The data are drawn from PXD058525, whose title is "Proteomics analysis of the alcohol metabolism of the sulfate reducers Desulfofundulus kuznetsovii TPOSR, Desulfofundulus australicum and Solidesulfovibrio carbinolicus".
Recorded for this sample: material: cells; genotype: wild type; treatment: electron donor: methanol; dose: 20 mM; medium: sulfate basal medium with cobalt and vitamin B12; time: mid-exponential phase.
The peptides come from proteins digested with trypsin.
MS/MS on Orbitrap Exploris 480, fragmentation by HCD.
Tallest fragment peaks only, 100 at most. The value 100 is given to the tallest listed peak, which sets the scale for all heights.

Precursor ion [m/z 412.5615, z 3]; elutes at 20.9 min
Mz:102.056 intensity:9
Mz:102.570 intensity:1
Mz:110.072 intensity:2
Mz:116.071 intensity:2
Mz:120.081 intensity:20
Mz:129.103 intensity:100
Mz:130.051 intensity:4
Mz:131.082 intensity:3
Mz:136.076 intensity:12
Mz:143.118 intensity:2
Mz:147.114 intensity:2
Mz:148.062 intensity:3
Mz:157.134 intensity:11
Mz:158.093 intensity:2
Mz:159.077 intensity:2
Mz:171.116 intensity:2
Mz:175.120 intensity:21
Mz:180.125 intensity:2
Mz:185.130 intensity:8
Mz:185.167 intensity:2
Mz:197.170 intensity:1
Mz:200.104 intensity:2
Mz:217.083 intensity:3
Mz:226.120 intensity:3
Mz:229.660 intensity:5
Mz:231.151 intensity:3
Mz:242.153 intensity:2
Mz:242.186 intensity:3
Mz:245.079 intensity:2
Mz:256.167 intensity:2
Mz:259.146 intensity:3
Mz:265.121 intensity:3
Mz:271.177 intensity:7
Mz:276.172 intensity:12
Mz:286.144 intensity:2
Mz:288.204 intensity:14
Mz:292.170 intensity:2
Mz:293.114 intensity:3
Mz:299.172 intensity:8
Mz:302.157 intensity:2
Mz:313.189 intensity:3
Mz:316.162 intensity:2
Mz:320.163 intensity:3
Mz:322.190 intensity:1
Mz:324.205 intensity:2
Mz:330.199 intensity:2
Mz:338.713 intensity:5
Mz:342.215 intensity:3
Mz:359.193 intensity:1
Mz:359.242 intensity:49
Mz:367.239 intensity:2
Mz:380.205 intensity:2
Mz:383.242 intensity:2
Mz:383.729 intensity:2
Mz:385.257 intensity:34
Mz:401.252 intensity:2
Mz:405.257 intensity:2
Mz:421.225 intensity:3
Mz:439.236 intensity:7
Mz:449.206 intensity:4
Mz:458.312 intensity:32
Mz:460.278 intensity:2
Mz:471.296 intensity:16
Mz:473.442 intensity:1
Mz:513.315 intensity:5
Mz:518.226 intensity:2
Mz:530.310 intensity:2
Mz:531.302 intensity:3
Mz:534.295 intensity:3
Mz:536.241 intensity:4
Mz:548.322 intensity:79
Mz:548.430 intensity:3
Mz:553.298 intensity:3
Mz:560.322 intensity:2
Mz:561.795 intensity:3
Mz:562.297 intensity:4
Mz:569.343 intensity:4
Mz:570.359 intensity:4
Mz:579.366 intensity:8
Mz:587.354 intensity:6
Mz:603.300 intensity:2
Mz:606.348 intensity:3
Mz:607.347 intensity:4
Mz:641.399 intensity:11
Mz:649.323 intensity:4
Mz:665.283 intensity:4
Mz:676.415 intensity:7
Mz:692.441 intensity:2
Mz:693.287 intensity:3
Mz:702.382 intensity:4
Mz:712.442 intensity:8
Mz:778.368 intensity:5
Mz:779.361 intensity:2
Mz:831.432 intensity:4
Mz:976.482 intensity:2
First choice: KIYEEEGVIR
Estimated confidence: strong
Modifications: none | Calculated monoisotopic mass: 1234.6558 Da | Bond coverage: 5 of 9 | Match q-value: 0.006 | Protein: DUF35 domain-containing protein (SAMN02745218_01012, A0A1M4X6I9) | Position in protein: 121-130 | Precursor neutral mass: 1234.663 Da
Assignments: 175.120 [y1], 288.204 [y2], 136.076 [immonium Y], 102.056 [immonium E], 271.177 [y2-NH3], 702.382 [y6], 831.432 [y7], 242.186 [b2], 534.295 [b4], 158.093 [y1-NH3], 976.482 [y8-H2O], 405.257 [b3]